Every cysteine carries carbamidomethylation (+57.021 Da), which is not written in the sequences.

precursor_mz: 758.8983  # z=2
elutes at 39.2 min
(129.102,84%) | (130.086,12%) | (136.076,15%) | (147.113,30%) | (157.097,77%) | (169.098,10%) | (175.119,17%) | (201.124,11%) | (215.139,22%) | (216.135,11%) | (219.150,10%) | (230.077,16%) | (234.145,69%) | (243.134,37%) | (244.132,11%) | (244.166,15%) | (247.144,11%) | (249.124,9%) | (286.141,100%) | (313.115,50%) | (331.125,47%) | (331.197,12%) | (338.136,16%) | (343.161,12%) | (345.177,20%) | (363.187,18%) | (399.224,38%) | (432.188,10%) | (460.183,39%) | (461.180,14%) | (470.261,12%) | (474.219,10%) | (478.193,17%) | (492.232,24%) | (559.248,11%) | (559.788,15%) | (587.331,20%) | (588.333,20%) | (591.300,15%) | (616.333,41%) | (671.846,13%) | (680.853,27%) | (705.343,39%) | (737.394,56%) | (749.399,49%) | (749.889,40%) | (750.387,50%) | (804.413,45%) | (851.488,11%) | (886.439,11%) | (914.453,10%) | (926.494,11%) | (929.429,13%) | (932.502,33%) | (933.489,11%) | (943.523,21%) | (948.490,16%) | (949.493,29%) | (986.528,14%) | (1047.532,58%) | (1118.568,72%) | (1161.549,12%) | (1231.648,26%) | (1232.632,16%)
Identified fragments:
147.11	y1 +K
234.15	y2 +S
363.19	y3 +E
492.23	y4 +E
591.30	y5 +V
705.34	y6 +N
804.41	y7 +V
932.50	y8 +K
1047.53	y9 +D
1118.57	y10 +A
559.79	y10(2+)
1231.65	y11 +L
616.33	y11(2+)
680.85	y12(2+) +E
157.10	b1 +(+43.01)-L
286.14	b2 +E
399.22	b3 +L
470.26	b4 +A
926.49	b8
130.09	y1-17
216.14	y2-18
345.18	y3-18
474.22	y4-18
671.85	y12-18(2+)
129.10	a1
749.89	parent-18(2+)
750.39	parent-17(2+)
215.14	int EL-28
243.13	int EL
343.16	int NVE
Call: (+43.01)-LELADKVNVEESK
Conf.: 90%
Molecular formula: C64H109N17O25 | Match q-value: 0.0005 | Residues the ladder does not order: none

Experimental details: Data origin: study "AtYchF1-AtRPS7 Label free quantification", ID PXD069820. Taxonomy: Arabidopsis thaliana. Recorded for this sample: material: whole seedlings; time: 11 days old. Protease for the digest: trypsin. These are HCD spectra acquired on Orbitrap Fusion Lumos.